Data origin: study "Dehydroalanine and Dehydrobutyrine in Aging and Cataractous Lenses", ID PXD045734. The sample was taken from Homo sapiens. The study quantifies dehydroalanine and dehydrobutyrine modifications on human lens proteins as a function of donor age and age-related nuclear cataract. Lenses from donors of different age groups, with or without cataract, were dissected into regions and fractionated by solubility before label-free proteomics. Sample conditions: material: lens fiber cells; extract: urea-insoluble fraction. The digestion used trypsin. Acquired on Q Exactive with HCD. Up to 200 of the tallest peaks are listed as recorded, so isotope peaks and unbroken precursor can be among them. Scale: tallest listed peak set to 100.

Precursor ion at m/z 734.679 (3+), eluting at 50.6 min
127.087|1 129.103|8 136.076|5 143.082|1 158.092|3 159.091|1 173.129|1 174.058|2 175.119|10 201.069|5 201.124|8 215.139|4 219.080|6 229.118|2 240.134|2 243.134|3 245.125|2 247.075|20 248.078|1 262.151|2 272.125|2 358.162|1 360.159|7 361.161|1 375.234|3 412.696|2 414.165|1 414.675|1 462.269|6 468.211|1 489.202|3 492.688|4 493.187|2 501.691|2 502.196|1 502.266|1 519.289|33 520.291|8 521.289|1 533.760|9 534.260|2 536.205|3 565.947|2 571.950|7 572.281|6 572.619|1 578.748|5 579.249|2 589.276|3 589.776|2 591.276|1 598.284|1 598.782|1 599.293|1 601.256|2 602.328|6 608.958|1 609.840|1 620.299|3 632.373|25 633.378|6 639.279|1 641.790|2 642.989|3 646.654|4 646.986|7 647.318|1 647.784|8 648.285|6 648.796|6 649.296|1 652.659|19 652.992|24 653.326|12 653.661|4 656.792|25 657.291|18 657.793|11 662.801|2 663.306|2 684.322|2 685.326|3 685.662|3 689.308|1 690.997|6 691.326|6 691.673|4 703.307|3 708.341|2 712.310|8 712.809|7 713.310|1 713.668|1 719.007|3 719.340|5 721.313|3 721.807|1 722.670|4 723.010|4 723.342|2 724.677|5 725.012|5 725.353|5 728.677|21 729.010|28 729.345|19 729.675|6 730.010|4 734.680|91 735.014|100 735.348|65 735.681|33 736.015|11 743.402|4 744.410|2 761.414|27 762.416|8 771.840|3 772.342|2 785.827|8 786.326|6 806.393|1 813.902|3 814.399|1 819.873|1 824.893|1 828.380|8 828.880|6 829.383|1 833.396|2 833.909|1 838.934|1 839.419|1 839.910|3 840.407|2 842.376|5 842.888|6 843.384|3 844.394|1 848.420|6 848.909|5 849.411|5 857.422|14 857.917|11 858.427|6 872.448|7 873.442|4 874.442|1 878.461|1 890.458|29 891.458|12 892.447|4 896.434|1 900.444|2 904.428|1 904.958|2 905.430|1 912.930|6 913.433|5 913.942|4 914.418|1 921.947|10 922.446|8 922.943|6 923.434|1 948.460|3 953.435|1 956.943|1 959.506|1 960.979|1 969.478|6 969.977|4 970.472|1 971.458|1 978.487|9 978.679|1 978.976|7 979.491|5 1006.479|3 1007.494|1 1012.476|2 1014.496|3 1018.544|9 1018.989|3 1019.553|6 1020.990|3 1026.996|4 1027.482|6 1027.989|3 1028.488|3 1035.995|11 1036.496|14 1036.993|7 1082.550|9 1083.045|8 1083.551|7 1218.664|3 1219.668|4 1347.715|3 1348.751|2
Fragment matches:
y1 +R 175.119
y2 +S 262.151
y3 +L 375.234
y4 +S 462.269
y5 +G 519.289
y6 +L 632.373
y7 +E 761.414
y8 +E 890.458
y9 +K 1018.544
y11 +SL 1218.664
y11²⁺ 609.840
y14²⁺ +QIE(ca) 813.902
y15²⁺ +S 857.422
y16²⁺ +E 921.947
y17²⁺ +L 978.487
y17³⁺ 652.659
y18²⁺ +D 1035.995
y18³⁺ 690.997
b2 +MD 247.075
b3 +L 360.159
b4 +E 489.202
b11²⁺ 656.792
b12²⁺ +E 721.313
b13²⁺ +E 785.827
b14²⁺ +L 842.376
y1-NH3 158.092
y2-NH3 245.125
y5-NH3 502.266
y7-H2O 743.402
y8-H2O 872.448
y12-H2O²⁺ 684.322
y15-H2O²⁺ 848.420
y15-NH3²⁺ 848.909
y16-H2O²⁺ 912.930
y17-H2O²⁺ 969.478
y18-H2O²⁺ 1026.996
y18-NH3²⁺ 1027.482
b11-H2O²⁺ 647.784
b12-H2O²⁺ 712.310
a2 219.080
precursor-H2O³⁺ 728.677
precursor³⁺ 734.680
internal SL-CO 173.129
internal SL 201.124
internal LE-CO 215.139
internal DL 229.118
internal LE 243.134
internal DLE 358.162
b2 13C 248.078
b3 13C 361.161
y5 13C 520.291
y6 13C 633.378
b11-H2O²⁺ 13C 648.285
y17³⁺ 13C 652.992
y17³⁺ 13C2 653.326
y17³⁺ 13C3 653.661
b11²⁺ 13C 657.291
b11²⁺ 13C2 657.793
y18³⁺ 13C 691.326
b12-H2O²⁺ 13C 712.809
b12-H2O²⁺ 13C2 713.310
precursor-H2O³⁺ 13C 729.010
precursor-H2O³⁺ 13C2 729.345
precursor-H2O³⁺ 13C3 729.675
precursor³⁺ 13C 735.014
precursor³⁺ 13C2 735.348
precursor³⁺ 13C3 735.681
y7-H2O 13C 744.410
y7 13C 762.416
b13²⁺ 13C 786.326
y14²⁺ 13C 814.399
y15-NH3²⁺ 13C 849.411
y15²⁺ 13C 857.917
y8 13C 891.458
y16-H2O²⁺ 13C 913.433
y16-H2O²⁺ 13C2 913.942
y16²⁺ 13C 922.446
y16²⁺ 13C2 922.943
y17-H2O²⁺ 13C 969.977
y17-H2O²⁺ 13C2 970.472
y9 13C 1019.553
y18-NH3²⁺ 13C 1027.989
y18-NH3²⁺ 13C2 1028.488
y18²⁺ 13C 1036.496
y18²⁺ 13C2 1036.993
y11 13C 1219.668
Peptide call: MDLESQIESLKEELGSLSR + a calcium ion in place of two protons (+37.947 Da) (site open) (90%)
Protein: Phakinin (BFSP2, Q13515) | Location: 221-239 | Protein's organism: Homo sapiens